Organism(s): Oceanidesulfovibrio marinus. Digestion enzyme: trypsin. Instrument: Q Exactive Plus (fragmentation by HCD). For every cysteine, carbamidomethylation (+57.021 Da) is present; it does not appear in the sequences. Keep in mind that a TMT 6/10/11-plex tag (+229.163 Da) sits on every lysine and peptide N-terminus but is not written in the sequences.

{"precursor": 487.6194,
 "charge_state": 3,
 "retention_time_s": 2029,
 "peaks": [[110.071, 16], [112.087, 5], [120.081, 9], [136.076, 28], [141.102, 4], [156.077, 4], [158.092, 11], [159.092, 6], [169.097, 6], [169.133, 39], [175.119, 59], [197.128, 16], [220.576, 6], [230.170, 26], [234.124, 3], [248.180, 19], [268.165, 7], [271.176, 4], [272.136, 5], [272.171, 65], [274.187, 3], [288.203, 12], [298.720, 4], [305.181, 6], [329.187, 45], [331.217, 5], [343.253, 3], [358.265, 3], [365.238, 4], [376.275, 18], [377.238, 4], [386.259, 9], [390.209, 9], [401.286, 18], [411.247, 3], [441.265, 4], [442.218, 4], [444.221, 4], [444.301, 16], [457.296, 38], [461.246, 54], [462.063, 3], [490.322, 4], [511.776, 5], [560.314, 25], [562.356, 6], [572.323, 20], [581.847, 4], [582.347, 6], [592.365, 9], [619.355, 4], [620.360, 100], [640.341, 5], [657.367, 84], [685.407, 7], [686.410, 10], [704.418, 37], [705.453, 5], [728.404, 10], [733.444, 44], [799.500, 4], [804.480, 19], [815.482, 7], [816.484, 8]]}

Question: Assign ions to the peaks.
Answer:
immonium R-NH3 112.087
immonium Y 136.076
int(AP-CO) 141.102
y1-NH3 158.092
int(AP) 169.097
int(PV-CO) 169.133
y1 175.119
int(PV) 197.128
tag ion 230.170
int(APV) 268.165
y2-NH3 272.136
y6²⁺ 329.187
a2 358.265
b2 386.259
y3 390.209
y4-NH3 444.221
b3 457.296
y4 461.246
y5 560.314
a4 592.365
b4 620.360
y6-NH3 640.341
y6 657.367
a5 705.453
y7 728.404
b5 733.444
b6 804.480

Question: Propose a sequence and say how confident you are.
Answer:
1. GVAYLAPVATNR [confident, 99%]

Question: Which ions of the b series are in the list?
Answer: b2, b3, b4, b5 and b6.